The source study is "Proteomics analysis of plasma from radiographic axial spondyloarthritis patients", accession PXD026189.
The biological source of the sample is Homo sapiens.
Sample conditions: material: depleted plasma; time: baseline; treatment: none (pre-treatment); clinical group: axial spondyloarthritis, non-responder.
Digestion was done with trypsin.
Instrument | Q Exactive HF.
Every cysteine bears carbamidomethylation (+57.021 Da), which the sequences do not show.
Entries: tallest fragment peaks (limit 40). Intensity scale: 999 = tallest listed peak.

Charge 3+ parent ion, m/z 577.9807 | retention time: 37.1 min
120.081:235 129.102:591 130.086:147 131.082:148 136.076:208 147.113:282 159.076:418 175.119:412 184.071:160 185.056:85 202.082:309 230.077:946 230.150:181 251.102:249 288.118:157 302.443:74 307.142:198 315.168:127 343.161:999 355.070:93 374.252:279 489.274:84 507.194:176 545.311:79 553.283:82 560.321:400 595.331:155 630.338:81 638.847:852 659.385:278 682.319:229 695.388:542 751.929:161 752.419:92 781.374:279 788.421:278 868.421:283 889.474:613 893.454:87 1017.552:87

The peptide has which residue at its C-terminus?
Residue: arginine (R).

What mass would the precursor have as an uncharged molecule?
That works out to 1730.920 Da: (m/z − 1.00728) × 3.

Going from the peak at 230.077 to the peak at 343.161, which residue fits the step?
The separation is 113.084, consistent with leucine or isoleucine (L/I) at residue mass 113.084.

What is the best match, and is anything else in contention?
NDLISATKTQ(+0.98)VADAKR
Match confidence: almost certain, 99%
Other possibilities: none close

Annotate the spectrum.
131.08 (internal SA-CO) | 159.08 (internal SA) | 175.12 (y1) | 202.08 (a2) | 230.08 (b2) | 230.15 (internal TK) | 315.17 (a3) | 343.16 (b3) | 374.25 (y3) | 489.27 (y4) | 595.33 (y11++) | 630.34 (y12-NH3++) | 638.85 (y12++) | 659.39 (y6) | 695.39 (y13++) | 751.93 (y14++) | 788.42 (y7) | 889.47 (y8)

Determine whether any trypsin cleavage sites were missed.
2, C-terminal to K8 and K15.

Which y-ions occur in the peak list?
y1, y3, y4, y6, y7, y8, y11, y12, y13 and y14.

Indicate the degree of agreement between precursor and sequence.
Using the theoretical m/z of 577.9794, one obtains an error of +2.3 ppm.